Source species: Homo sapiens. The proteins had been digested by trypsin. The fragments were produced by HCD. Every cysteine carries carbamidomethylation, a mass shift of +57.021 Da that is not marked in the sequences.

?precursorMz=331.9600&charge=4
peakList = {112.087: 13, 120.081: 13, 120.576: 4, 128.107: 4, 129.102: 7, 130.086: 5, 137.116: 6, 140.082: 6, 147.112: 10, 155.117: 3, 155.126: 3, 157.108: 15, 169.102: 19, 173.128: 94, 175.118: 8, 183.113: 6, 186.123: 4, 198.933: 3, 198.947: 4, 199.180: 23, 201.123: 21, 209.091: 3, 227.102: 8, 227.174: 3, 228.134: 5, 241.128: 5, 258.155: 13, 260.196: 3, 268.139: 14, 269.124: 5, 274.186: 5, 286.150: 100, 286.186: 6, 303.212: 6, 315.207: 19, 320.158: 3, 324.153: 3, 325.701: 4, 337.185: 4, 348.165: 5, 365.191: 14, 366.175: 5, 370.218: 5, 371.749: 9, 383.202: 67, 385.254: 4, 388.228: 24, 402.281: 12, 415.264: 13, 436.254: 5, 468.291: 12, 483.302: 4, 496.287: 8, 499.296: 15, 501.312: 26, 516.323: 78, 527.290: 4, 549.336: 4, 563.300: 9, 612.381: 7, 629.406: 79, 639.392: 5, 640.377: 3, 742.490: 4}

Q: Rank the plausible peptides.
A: REPLSLINVRK (0.90)

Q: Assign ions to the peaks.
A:
| m/z | ion |
|---|---|
| 112.087 | immonium R-NH3 |
| 129.102 | y1-H2O |
| 130.086 | y1-NH3 |
| 147.112 | y1 |
| 173.128 | internal LS-CO |
| 183.113 | internal LS-H2O |
| 199.180 | internal LI-CO |
| 201.123 | internal LS |
| 209.091 | internal EP-H2O |
| 227.102 | internal EP |
| 227.174 | internal LI |
| 228.134 | internal IN |
| 258.155 | a2 |
| 268.139 | b2-H2O |
| 269.124 | b2-NH3 |
| 286.150 | b2 |
| 286.186 | y2-NH3 |
| 303.212 | y2 |
| 315.207 | y5++ |
| 365.191 | b3-H2O |
| 366.175 | b3-NH3 |
| 370.218 | internal NVR |
| 371.749 | y6++ |
| 383.202 | b3 |
| 385.254 | y3-NH3 |
| 402.281 | y3 |
| 415.264 | y7++ |
| 468.291 | a4 |
| 483.302 | internal INVR |
| 496.287 | b4 |
| 499.296 | y4-NH3 |
| 516.323 | y4 |
| 612.381 | y5-NH3 |
| 629.406 | y5 |
| 742.490 | y6 |

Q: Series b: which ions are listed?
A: b2, b3 and b4.

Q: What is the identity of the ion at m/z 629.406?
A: The signal at m/z 629.406 corresponds to y5, namely the last 5 residues (INVRK), charge 1+.

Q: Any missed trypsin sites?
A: 2, C-terminal to R1 and R10.